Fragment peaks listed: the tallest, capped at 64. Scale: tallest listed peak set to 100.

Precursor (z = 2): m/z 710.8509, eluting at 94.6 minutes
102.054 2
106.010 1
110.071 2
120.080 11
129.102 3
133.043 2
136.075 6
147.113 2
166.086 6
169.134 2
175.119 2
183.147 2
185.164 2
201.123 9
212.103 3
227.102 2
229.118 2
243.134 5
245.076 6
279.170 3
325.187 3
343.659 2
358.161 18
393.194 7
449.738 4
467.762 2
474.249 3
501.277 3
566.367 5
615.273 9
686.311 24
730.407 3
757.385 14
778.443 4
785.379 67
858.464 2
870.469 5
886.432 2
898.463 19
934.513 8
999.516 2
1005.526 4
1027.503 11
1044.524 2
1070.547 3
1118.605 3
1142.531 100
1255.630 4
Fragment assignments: y1 +F (166.086); y2 +I (279.170); b5 (615.273); b6 +A (686.311); b6^2 (343.659); b7 +V (785.379); b7^2 (393.194); b8 +L (898.463); b8^2 (449.738); b9 +E (1027.503); b10 +D (1142.531); a7 (757.385); a8 (870.469); a9 (999.516); DI-CO internal (201.123); DI internal (229.118); LE internal (243.134); ED internal (245.076); LED internal (358.161); immonium E (102.054); immonium F (120.080)
Hits:
1. REEAEAVLEDIF [almost certain, 99%]
Chemical formula: C62H97N15O23; Explained intensity: 80%; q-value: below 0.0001; Source protein: WD domain, G-beta repeat-containing protein (TGME49_248290, S8G9M5); Organism: Toxoplasma gondii; Precursor neutral mass: 1419.687 Da

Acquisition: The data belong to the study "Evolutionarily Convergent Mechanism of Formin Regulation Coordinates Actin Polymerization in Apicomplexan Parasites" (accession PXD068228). The sample material stems from Toxoplasma gondii ME49. Experimental condition: strain: ME49; extract: in-gel tryptic digest. Protein cleavage by trypsin. Spectrometer: Orbitrap Eclipse.